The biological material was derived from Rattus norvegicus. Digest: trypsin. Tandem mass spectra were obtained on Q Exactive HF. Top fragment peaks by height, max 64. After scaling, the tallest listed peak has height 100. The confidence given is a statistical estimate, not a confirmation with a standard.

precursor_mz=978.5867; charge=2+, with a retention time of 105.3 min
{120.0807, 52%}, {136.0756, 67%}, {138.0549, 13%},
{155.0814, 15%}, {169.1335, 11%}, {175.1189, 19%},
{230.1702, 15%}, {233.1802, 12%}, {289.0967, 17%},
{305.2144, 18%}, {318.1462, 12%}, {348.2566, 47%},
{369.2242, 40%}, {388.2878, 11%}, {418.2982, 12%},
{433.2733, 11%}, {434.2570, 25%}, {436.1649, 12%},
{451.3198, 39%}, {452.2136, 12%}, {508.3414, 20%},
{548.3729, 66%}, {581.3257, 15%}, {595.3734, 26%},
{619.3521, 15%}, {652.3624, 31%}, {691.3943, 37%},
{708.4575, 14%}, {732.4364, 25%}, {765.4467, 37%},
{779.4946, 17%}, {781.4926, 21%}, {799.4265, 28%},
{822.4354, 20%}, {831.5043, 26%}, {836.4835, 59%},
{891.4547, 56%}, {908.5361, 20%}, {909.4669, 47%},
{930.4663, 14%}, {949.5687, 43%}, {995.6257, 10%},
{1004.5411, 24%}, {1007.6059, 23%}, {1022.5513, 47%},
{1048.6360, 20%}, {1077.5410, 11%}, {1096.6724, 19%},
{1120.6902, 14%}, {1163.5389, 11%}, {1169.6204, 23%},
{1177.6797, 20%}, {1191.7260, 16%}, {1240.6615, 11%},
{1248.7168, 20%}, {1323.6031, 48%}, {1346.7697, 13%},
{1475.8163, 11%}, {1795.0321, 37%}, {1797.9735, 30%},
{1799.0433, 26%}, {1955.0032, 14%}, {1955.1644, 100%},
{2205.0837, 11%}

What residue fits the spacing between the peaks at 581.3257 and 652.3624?
Here the gap is 71.0367, a match for alanine (A) with its residue mass of 71.0371.

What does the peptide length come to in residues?
13 residues long.

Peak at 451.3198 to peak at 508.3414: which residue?
A gap of 57.0216 fits glycine (G), residue mass 57.0215.

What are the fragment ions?
mz,ion
451.3198,y1
508.3414,y2
595.3734,y3
708.4575,y4
779.4946,y5
908.5361,y6
1007.6059,y7
1120.6902,y8
1191.7260,y9
434.2570,b1
581.3257,b2
652.3624,b3
765.4467,b4
836.4835,b5
949.5687,b6
1048.6360,b7
1177.6797,b8
1248.7168,b9
120.0807,imm(F)
305.2144,tag ion

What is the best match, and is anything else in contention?
  (tmtpro)-EFALAIVEALSGK(tmtpro) (prob. 0.99)